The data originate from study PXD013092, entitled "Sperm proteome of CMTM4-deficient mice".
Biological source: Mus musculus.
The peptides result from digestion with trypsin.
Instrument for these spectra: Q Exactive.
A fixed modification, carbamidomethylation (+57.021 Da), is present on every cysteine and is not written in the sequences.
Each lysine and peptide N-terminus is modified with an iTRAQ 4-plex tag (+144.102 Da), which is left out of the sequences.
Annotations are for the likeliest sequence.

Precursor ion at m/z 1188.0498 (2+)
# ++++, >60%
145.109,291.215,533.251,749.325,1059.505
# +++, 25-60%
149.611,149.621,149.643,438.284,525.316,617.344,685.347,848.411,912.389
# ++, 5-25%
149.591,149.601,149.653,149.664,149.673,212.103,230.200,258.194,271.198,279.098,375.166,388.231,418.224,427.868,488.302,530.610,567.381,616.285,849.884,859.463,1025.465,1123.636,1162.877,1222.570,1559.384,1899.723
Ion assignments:
145.11 → intact tag
212.10 → int PN
230.20 → a1+
258.19 → b1+
279.10 → int N[Deamidated]Y
291.22 → y1+
375.17 → int YPN
418.22 → b2+
438.28 → y2+
525.32 → y3+
533.25 → b3+
616.29 → b4-H2O+
685.35 → y4+
749.33 → b5+
848.41 → y5+
912.39 → b6+
1025.47 → b7+
1059.51 → y7+
1222.57 → y8+
Top hit: ICDTN[Deamidated]YIQYPNYCSFK - almost certain
Modified residues: deamidation on N5; Molecular formula: C101[13C]6H155N23[15N]2O32S2; Bonds covered: 13 of 15; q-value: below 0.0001; Source protein: Acrosin-binding protein (Acrbp, Q3V140); Location: 473-488; Species: Mus musculus; Measured neutral mass: 2374.085 Da; Order not fixed by the main ion series: T4-N5, P10-N11